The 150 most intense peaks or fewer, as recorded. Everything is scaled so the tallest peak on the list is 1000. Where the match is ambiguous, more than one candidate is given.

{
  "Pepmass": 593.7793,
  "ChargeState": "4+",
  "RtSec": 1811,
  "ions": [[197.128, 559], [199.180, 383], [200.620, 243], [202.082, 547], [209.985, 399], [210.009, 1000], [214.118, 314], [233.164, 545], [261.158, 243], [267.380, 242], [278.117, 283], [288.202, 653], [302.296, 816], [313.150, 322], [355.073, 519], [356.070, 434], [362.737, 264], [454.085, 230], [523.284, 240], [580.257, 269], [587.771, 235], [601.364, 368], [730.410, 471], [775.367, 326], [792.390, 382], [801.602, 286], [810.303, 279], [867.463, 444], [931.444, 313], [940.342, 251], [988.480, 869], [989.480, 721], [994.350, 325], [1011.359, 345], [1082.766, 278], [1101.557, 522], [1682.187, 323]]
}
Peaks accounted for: b2 202.08 | internal-GGV 214.12 | y4 523.28 | y6 775.37 | y8 931.44 | y9 988.48 | y9+i 989.48 | b9-NH3 994.35 | b9 1011.36 | y10 1101.56
Match: SNDNEHNAEFILGGVDHNVYK [90%]
Modified residues: none
Chemical formula: C102H150N30O36
Precursor mass error: +2.2 ppm
Explained intensity: 30%
Bond coverage: 7 of 20
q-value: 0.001
Precursor neutral mass: 2371.088 Da

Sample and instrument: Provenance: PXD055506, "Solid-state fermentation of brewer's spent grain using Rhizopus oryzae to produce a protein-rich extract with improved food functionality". The study covers Hordeum vulgare and Rhizopus arrhizus. Sample details: treatment: solid-state fermentation with Rhizopus oryzae; material: brewer's spent grain. Digestion protease: trypsin. Spectra from Q Exactive HF, fragmentation method HCD.